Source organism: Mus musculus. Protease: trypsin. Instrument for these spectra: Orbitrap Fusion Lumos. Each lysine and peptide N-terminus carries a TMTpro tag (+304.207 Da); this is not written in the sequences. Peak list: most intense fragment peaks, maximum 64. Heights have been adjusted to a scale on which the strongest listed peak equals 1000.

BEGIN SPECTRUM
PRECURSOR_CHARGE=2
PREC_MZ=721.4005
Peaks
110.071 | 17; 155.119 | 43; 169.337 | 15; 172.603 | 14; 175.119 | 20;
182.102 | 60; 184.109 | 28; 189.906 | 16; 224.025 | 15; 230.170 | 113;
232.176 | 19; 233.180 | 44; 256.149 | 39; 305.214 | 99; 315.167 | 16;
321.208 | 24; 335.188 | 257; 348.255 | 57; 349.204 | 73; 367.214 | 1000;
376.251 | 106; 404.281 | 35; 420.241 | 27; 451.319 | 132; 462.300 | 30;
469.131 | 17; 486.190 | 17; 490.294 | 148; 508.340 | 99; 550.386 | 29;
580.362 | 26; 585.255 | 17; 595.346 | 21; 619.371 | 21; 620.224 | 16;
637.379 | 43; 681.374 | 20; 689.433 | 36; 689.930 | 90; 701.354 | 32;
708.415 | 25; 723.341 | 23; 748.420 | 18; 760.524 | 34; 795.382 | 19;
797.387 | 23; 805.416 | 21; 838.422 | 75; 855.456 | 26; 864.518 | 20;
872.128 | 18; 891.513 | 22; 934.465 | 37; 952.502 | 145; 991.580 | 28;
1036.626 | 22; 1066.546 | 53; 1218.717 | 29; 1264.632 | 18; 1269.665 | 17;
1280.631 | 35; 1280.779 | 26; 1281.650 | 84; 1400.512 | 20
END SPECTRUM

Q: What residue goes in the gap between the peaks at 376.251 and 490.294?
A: The gap equals 114.043 and corresponds to asparagine (N), which has a residue mass of 114.043.

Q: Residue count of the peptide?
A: Length: 7 residues.

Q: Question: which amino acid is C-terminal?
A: Lysine, symbol K.

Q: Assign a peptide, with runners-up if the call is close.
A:
#1 ANPW(diox)EGK [0.90]

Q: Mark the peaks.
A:
y1	451.319
y2	508.340
y3	637.379
y4	855.456
y5	952.502
y6	1066.546
b1	376.251
b2	490.294
b4	805.416
b5	934.465
y3-H2O	619.371
y4-NH3	838.422
a1	348.255
a2	462.300
intact tag	305.214